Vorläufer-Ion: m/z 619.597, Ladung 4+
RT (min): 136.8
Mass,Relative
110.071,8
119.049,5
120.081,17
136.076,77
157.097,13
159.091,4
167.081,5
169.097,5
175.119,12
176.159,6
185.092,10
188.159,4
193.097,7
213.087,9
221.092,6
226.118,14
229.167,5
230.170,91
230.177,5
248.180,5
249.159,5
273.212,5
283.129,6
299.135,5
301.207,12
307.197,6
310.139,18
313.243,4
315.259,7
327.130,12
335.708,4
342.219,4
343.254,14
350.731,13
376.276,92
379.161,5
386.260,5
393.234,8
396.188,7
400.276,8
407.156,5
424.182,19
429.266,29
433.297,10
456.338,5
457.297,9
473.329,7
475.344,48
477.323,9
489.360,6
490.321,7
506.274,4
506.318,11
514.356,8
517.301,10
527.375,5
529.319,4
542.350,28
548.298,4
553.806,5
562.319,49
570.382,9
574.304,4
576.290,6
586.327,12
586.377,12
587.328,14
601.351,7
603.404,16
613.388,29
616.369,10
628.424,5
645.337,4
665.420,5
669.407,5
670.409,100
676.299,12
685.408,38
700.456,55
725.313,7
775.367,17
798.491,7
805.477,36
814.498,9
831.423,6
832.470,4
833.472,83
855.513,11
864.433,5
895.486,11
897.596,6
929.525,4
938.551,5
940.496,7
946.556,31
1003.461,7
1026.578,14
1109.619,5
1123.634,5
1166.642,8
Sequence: (tmt)-AQIAGYLYGVSPPDNPQVK(tmt)
Match probability: 0.99
Calculated monoisotopic mass: 2474.3575 Da
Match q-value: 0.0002
Precursor neutral mass: 2474.359 Da
Order taken from the database: V10-S11
Peak identities:
376.276,y1+
475.344,y2+
603.404,y3+
700.456,y4+
350.731,y4++
814.498,y5+
929.525,y6+
1026.578,y7+
1123.634,y8+
562.319,y8++
301.207,b1+
429.266,b2+
542.350,b3+
613.388,b4+
670.409,b5+
833.472,b6+
946.556,b7+
1109.619,b8+
1166.642,b9+
586.377,y3-NH3+
342.219,y4-NH3++
553.806,y8-NH3++
273.212,a1+
514.356,a3+
805.477,a6+
157.097,int. GV
167.081,int. SP-H2O
185.092,int. SP
193.097,int. GY-CO
213.087,int. PD
221.092,int. GY
226.118,int. PQ
310.139,int. PPD
327.130,int. PDN
424.182,int. PPDN
136.076,Y immonium
230.170,cleaved tag

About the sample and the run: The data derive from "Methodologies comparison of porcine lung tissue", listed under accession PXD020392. Sampled organism(s): Sus scrofa domesticus. Lung proteins extracted by boiling in SDS/NP-40 lysis buffer, BCA and in-gel quantitation, TMT 11-plex labelling, peptide fractionation, Orbitrap LC-MS with MS2, SPS-MS3 or RTS-MS3 acquisition. Sample details: material: lung tissue; tmt mix: control and hydrogen sulfide inhalation lung samples; fraction: fraction 4. The protease here was trypsin. Fragmentation: HCD; instrument: Orbitrap Fusion Lumos.